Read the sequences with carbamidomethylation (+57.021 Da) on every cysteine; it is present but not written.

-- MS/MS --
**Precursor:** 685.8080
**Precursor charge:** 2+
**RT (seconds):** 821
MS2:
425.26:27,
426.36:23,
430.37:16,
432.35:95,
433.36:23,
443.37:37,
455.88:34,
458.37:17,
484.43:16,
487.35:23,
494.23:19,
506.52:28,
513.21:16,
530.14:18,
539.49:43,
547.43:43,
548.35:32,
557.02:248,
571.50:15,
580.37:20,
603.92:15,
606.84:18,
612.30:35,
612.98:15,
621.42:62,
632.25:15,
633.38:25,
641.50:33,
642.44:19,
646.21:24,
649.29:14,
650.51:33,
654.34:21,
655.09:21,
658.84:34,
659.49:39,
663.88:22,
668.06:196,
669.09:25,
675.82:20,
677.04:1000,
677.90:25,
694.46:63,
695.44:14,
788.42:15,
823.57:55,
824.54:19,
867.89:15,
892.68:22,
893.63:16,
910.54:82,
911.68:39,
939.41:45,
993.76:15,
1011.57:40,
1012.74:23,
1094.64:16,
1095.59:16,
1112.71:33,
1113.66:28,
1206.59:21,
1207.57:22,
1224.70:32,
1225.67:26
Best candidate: EETTSEFDREK
Chance of being right: 0.99
Monoisotopic mass: 1369.5998 Da | Mass error: +1.2 ppm | Explained intensity: 64% | Cleavages seen: 8 of 10 | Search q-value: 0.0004 | Neutral mass: 1369.601 Da
Fragment matches:
432.35,y3
443.37,b4-18
455.88,y7^2+
506.52,y8^2+
547.43,y4
557.02,y9^2+
621.42,y10^2+
677.04,parent-18^2+
694.46,y5
695.44,y5 13C
823.57,y6
910.54,y7
911.68,y7 13C
939.41,b8
1011.57,y8
1012.74,y8 13C
1112.71,y9
1113.66,y9 13C
1206.59,b10-18
1207.57,b10-17

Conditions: organism=Bacillus subtilis subsp. subtilis str. 168. Sample details: strain: 168 trp+; material: cells (intracellular proteins); extract: Lys-C digest; method: LTQ Orbitrap Elite, CID. The technique used to fragment the peptides was CID. Fragment m/z values are accurate only to about 0.5.